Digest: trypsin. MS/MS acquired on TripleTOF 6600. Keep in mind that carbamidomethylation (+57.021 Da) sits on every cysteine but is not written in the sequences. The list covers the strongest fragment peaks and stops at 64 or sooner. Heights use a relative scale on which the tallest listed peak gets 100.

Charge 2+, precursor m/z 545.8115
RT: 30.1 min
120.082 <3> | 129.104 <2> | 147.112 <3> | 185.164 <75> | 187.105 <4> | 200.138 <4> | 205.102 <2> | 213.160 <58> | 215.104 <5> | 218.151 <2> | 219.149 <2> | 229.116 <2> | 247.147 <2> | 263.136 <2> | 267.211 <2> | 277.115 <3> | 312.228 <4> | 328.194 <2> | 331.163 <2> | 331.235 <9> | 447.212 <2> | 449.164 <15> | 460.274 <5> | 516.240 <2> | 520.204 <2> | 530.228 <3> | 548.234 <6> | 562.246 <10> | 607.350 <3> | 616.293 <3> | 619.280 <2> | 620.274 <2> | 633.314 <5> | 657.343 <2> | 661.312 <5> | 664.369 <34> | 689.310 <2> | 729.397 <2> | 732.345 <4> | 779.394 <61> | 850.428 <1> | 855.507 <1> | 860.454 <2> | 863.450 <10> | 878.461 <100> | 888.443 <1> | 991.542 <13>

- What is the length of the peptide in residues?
  Length: 10 residues.

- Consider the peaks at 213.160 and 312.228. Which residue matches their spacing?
  The distance between the peaks is 99.068, which fits the residue mass of valine (V), 99.068.

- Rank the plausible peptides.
  1. VLVDGFEIAK (99%)

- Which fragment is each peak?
  878.461 y8, 185.164 a2, 779.394 y7, 213.160 b2, 664.369 y6, 449.164 internal DGFE, 991.542 y9, 331.235 y3, 215.104 internal VD, 460.274 y4, 312.228 b3, 200.138 y2-H2O, 120.082 imm F, 147.112 y1, 607.350 y5, 218.151 y2, 860.454 y8-H2O, 129.104 y1-H2O